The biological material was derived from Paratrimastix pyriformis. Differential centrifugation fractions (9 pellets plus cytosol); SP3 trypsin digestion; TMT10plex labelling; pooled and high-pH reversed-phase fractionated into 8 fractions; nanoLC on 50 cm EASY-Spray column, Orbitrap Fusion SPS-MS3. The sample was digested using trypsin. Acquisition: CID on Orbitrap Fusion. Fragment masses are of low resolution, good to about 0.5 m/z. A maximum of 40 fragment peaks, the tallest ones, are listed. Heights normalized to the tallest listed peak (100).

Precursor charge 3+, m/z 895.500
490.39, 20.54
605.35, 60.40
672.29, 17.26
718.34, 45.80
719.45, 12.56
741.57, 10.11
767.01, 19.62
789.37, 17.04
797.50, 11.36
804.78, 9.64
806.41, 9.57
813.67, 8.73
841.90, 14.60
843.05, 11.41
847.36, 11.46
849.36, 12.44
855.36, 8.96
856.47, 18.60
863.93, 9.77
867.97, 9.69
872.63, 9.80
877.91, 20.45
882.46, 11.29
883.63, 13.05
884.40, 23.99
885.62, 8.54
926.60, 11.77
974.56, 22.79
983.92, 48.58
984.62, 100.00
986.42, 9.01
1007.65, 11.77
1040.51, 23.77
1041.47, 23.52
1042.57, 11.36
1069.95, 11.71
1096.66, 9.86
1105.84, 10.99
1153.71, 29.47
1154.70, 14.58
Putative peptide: YSGPAPVLGVVLGSGLSGVANAIDNK(tmt)
Assignment confidence: 90%
PTMs: a TMT 6/10/11-plex tag on K26
Matched intensity: 45%
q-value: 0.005
Neutral mass: 2683.478 Da
Order taken from the database: Y1-V7, L8-V10, V11-L12, G13-G18, A20-N21, N25-K26
Peak labels: 605.35 y_3+; 983.92 b_22++; 718.34 y_4+; 1153.71 b_12+; 1040.51 b_11+ or b_23++; 974.56 y_7+; 490.39 y_2+; 672.29 b_7+; 789.37 y_5+; 1154.70 b_12+ iso1; 719.45 y_4+ iso1; 797.50 b_18-H2O++; 872.63 y_16++; 806.41 b_18++